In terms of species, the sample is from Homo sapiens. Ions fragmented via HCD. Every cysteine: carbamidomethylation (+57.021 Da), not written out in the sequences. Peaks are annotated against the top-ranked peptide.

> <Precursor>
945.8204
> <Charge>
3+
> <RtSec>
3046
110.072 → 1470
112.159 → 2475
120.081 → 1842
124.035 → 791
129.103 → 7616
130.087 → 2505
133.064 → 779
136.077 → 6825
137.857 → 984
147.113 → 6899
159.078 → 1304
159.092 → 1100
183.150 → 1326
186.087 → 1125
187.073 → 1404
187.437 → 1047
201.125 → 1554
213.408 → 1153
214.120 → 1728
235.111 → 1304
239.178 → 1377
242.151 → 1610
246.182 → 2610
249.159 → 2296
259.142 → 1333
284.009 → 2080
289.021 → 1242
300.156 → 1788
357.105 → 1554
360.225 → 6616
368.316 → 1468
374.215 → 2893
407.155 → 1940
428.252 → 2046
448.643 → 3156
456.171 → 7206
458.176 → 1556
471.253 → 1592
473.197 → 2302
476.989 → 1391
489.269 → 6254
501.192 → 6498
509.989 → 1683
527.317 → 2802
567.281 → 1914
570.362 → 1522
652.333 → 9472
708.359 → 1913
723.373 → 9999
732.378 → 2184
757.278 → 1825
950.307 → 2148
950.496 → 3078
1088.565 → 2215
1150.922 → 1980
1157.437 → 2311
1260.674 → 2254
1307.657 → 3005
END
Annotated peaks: 147.113 (y1+), 246.182 (y2+), 360.225 (y3+), 489.269 (y4+), 652.333 (y5+), 723.373 (y6+), 950.496 (y8+), 1307.657 (y11+), 428.252 (b4+), 527.317 (b5+), 708.359 (b14++), 129.103 (y1-H2O+), 130.087 (y1-NH3+), 471.253 (y4-H2O+), 159.078 (internal DA-CO), 186.087 (internal AN), 187.073 (internal DA), 214.120 (internal VN), 300.156 (internal VAE), 407.155 (internal YEN), 120.081 (imm. F), 136.077 (imm. Y)
Possible peptides:
#1 KVAEVLFDAADANAIEEVNLAYENVK [0.90]
Formula: C126H199N31O43; Calculated monoisotopic mass: 2834.4338 Da; Source protein: Cytoplasmic dynein 1 heavy chain 1 (DYNC1H1, Q14204); Position in protein: 506-531; Observed mass: 2834.439 Da